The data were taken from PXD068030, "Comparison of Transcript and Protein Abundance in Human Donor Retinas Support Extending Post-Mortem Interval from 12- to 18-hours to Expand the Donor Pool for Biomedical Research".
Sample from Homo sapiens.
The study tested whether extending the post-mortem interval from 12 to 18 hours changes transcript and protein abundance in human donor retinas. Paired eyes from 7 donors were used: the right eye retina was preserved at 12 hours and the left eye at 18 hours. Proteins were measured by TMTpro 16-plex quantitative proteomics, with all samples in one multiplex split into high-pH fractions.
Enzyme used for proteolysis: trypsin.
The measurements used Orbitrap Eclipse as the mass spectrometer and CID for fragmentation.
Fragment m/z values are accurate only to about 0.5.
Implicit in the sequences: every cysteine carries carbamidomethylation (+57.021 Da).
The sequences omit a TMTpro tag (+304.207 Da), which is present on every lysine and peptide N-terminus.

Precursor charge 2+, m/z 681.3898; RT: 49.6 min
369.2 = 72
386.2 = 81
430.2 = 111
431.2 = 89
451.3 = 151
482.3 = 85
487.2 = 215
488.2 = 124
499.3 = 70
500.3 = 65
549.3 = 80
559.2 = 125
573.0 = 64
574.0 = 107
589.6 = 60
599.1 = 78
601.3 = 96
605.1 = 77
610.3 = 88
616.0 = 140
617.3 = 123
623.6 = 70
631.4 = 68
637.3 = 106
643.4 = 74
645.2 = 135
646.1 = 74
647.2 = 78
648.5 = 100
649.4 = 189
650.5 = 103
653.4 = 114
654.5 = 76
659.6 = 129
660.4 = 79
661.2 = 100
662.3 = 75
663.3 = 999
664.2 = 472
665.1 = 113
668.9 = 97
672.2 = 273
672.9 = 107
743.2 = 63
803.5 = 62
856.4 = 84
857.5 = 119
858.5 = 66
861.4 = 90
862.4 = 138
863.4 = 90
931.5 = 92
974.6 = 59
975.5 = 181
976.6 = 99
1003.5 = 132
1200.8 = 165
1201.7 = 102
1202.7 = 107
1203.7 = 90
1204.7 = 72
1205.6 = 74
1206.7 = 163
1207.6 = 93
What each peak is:
- y5, 559.2
- b5, 803.5
- b7, 1003.5
- b2-NH3, 487.2
- b6-H2O, 856.4
- b6-NH3, 857.5
Proposed sequence: AQGLEAELAR (confidence 0.90)
Calculated mass: 1360.7635 Da; Precursor error: +1.1 ppm; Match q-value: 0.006; Protein's organism: Homo sapiens; Order not fixed by the main ion series: A1-E5, A6-E7, L8-R10